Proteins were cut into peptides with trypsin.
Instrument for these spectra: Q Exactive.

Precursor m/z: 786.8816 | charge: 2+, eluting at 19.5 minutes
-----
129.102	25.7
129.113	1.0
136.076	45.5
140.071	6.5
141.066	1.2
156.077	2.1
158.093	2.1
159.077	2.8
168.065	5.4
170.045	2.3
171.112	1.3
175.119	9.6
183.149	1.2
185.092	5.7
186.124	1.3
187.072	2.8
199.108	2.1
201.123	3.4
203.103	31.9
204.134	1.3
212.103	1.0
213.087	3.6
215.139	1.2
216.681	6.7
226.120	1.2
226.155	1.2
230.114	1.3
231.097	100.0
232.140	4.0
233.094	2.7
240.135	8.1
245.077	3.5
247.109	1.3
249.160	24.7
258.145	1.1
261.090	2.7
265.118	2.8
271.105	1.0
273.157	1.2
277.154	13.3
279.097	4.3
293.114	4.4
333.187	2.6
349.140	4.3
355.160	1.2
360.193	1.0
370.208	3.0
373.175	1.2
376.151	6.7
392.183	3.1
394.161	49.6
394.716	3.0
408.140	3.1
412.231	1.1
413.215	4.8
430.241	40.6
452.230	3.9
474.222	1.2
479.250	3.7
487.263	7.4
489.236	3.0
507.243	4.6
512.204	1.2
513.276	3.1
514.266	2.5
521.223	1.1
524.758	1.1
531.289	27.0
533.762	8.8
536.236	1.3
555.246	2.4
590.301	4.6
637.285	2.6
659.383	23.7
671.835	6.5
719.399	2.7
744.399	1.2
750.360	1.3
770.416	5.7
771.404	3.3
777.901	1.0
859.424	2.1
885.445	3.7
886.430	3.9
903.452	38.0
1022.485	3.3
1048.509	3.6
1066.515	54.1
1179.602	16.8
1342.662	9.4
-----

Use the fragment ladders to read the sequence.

A precursor at m/z 786.8816 with charge 2+ means a neutral mass of 1571.749 Da.

Series: y; read from: C-terminus; start: water plus a proton (19.018):
y1 175.119: +156.101 = R
y2 232.140: +57.021 = G
y3 333.187: +101.047 = T
y4 430.241: +97.054 = P
y5 531.289: +101.048 = T
y6 659.383: +128.094 = K
y8 903.452: +244.069 = perhaps D + E, or M(+15.99) + P (order unknown)
y9 1066.515: +163.063 = Y
y10 1179.602: +113.087 = L/I
y11 1342.662: +163.060 = Y
Delta mass, final y ion to intact peptide (MH+): 230.09 = perhaps E + T, or M + V (order unknown)

Series: b; read from: N-terminus; start: a proton (1.007):
b2 231.097: +230.090 = perhaps E + T, or M + V (order unknown)
b3 394.161: +163.064 = Y
b4 507.243: +113.082 = L/I

The steps fix [230.090]YLY[244.069]KTPTGR, where a mass stands for residues that they leave open. Any L could be I.

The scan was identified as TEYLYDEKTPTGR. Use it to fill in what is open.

TE accounts for the 230.090 gap (calc. 230.090).
DE accounts for the 244.069 gap (calc. 244.070).
Its calculated mass is 1571.747 Da, and the precursor gives 1571.749.

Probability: 99%
Explained peaks: 175.119 y_1, 232.140 y_2, 333.187 y_3, 430.241 y_4, 531.289 y_5, 659.383 y_6, 394.716 y_7 2+, 903.452 y_8, 452.230 y_8 2+, 1066.515 y_9, 533.762 y_9 2+, 1179.602 y_10, 590.301 y_10 2+, 1342.662 y_11, 671.835 y_11 2+, 231.097 b_2, 394.161 b_3, 507.243 b_4, 158.093 y_1-NH3, 412.231 y_4-H2O, 413.215 y_4-NH3, 513.276 y_5-H2O, 514.266 y_5-NH3, 770.416 y_7-H2O, 771.404 y_7-NH3, 885.445 y_8-H2O, 886.430 y_8-NH3, 1048.509 y_9-H2O, 524.758 y_9-H2O 2+, 213.087 b_2-H2O, 376.151 b_3-H2O, 489.236 b_4-H2O, 203.103 a_2, 479.250 a_4, 141.066 TG-H2O internal, 159.077 TG internal, 171.112 TP-CO internal, 199.108 TP internal, 240.135 EK-H2O internal, 245.077 DE internal, 249.160 YL-CO internal, 258.145 EK internal, 265.118 EY-CO internal, 277.154 YL internal, 279.097 YD internal, 293.114 EY internal, 355.160 DEK-H2O internal, 373.175 DEK internal, 392.183 LYD internal, 408.140 YDE internal, 474.222 DEKT internal, 521.223 LYDE internal, 536.236 YDEK internal, 555.246 YLYD internal, 129.113 R immonium, 136.076 Y immonium